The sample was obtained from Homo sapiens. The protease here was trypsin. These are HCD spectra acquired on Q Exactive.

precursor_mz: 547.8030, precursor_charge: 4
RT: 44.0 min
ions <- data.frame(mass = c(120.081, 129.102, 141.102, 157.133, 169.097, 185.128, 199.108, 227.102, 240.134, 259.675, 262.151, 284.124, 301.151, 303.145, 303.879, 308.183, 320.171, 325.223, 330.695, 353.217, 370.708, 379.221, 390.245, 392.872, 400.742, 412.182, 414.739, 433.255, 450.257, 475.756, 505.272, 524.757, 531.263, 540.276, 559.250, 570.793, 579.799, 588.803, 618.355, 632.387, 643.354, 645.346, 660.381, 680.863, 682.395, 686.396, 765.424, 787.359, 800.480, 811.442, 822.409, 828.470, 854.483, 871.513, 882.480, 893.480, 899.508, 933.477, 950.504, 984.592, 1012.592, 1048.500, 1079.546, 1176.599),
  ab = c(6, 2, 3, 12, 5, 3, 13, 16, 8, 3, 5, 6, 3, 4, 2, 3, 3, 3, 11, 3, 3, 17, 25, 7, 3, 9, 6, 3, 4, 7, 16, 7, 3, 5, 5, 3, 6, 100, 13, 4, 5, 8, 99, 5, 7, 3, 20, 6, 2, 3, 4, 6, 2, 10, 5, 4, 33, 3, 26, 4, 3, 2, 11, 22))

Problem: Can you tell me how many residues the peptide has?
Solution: A total of 19 residues.

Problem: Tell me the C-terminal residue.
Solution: Lysine (K).

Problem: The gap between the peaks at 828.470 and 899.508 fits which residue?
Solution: The two peaks differ by 71.038; this matches alanine (A), residue mass 71.037.

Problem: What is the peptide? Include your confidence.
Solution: YRILNPAAIPEGQFIDSRK
Probability correct: 99%

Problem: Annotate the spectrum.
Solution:
mz,ion
390.245,y3
505.272,y4
169.097,y4^3
618.355,y5
765.424,y6
893.480,y7
950.504,y8
475.756,y8^2
1079.546,y9
540.276,y9^2
1176.599,y10
588.803,y10^2
392.872,y10^3
645.346,y11^2
680.863,y12^2
320.171,b2
433.255,b3
660.381,b5
330.695,b5^2
379.221,b6^2
828.470,b7
414.739,b7^2
899.508,b8
450.257,b8^2
1012.592,b9
129.102,y1-H2O
933.477,y8-NH3
579.799,y10-H2O^2
303.145,b2-NH3
643.354,b5-NH3
370.708,b6-NH3^2
811.442,b7-NH3
882.480,b8-NH3
632.387,a5
800.480,a7
871.513,a8
984.592,a9
157.133,internal AI-CO
185.128,internal AI
199.108,internal PE-CO
227.102,internal PE
240.134,internal PAA
284.124,internal PEG
353.217,internal PAAI
412.182,internal PEGQ
559.250,internal PEGQF
120.081,immonium F

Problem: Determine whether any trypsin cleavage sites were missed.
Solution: Uncut after R2 and R18; total 2.

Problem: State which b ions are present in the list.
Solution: b2, b3, b5, b6, b7, b8 and b9.

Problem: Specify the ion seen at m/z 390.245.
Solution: m/z 390.245 represents y3, namely the last 3 residues (SRK), charge 1+.